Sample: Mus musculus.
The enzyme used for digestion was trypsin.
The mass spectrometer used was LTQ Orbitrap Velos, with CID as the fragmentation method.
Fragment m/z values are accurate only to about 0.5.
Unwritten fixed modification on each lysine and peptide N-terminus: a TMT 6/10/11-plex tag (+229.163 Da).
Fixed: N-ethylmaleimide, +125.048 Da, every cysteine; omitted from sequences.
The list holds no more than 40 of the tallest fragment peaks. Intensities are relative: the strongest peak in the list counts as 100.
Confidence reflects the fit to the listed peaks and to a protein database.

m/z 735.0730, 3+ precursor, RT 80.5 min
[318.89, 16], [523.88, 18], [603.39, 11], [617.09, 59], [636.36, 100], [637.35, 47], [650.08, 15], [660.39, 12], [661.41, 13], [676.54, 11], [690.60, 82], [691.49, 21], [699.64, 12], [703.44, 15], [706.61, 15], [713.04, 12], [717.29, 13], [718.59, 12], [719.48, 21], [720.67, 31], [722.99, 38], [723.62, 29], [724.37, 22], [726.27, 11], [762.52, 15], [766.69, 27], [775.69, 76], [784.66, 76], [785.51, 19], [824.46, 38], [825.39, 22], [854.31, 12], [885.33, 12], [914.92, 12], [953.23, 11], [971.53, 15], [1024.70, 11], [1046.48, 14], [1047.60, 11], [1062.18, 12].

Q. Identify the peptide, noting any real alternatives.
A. RPDTSFLWFTSPYK
How sure: secure, 99%

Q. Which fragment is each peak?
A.
* 636.36 = y3
* 690.60 = b9^2
* 784.66 = b11^2
* 617.09 = b8^2
* 637.35 = y3+i
* 824.46 = y5
* 825.39 = y5+i
* 523.88 = b7^2
* 318.89 = y3^2
* 971.53 = y6
* 1046.48 = b7
* 914.92 = b13^2
* 1047.60 = b7+i

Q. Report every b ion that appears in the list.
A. b7, b8, b9, b11 and b13.

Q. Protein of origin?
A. Dysferlin (Dysf, Q9ESD7), residues 2030 to 2043.